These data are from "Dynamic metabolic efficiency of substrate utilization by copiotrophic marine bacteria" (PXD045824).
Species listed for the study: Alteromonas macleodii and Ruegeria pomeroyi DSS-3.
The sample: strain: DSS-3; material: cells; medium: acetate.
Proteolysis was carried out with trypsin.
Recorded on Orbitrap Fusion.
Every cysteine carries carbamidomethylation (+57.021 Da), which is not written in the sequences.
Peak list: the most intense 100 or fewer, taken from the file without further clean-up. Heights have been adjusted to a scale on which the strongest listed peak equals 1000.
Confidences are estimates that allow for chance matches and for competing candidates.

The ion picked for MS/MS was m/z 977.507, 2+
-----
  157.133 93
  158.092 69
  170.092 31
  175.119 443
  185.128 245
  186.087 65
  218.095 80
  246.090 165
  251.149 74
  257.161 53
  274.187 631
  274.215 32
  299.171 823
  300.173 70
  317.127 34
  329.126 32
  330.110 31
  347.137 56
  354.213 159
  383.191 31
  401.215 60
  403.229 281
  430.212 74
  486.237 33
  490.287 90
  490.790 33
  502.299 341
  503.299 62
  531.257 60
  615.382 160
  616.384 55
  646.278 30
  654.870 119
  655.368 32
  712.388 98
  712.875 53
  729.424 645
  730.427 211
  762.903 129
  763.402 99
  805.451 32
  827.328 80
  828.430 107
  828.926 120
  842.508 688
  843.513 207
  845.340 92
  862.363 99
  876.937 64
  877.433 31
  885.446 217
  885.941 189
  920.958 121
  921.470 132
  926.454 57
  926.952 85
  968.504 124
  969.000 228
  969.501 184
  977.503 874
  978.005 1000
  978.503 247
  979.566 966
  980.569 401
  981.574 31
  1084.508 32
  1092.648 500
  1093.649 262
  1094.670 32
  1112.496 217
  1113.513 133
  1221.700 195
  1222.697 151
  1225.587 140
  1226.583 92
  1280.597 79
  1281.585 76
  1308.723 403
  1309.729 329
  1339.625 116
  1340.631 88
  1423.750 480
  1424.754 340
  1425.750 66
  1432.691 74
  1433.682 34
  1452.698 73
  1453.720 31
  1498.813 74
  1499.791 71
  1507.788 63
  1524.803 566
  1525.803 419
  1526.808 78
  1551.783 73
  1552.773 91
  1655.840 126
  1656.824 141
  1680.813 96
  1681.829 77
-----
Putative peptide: LANMTDSELHLNIVEVR
ID confidence: 0.99
Elemental formula: C83H140N24O28S; Share of listed intensity explained: 91%; Bonds covered: 16 of 16; From protein: Small ribosomal subunit protein uS3 (rpsC, Q5LW56); Location: 91-107; Organism: Ruegeria pomeroyi
Ion assignments:
y1	175.12
y2	274.19
y3	403.23
y4	502.30
y5	615.38
y6	729.42
y7	842.51
y8	979.57
y8^2+	490.29
y9	1092.65
y10	1221.70
y11	1308.72
y11^2+	654.87
y12	1423.75
y12^2+	712.39
y13	1524.80
y13^2+	762.90
y14	1655.84
y14^2+	828.43
y15^2+	885.45
y16^2+	920.96
b2	185.13
b3	299.17
b4	430.21
b5	531.26
b6	646.28
b8	862.36
b10	1112.50
b11	1225.59
b12	1339.63
b13	1452.70
b14	1551.78
b15	1680.81
y1-17	158.09
y2-17	257.16
y13-17	1507.79
y15-17^2+	876.94
b8-17	845.34
a2	157.13
a10	1084.51
parent-18^2+	968.50
parent-17^2+	969.00
parent^2+	977.50
internal AN	186.09
internal NM-28	218.10
internal NM	246.09
internal LH	251.15
internal ANM	317.13
internal NMT-18	329.13
internal NMT	347.14
b3 13C	300.17
y8^2+ 13C	490.79
y4 13C	503.30
y5 13C	616.38
y11^2+ 13C	655.37
y6 13C	730.43
y13^2+ 13C	763.40
y14^2+ 13C	828.93
y7 13C	843.51
y15-17^2+ 13C	877.43
y15^2+ 13C	885.94
parent-17^2+ 13C	969.50
parent^2+ 13C	978.01
parent^2+ 13C2	978.50
y8 13C	980.57
y8 13C2	981.57
y9 13C	1093.65
y10 13C	1222.70
b11 13C	1226.58
y11 13C	1309.73
b12 13C	1340.63
y12 13C	1424.75
y12 13C2	1425.75
y13 13C	1525.80
y13 13C2	1526.81
b14 13C	1552.77
b15 13C	1681.83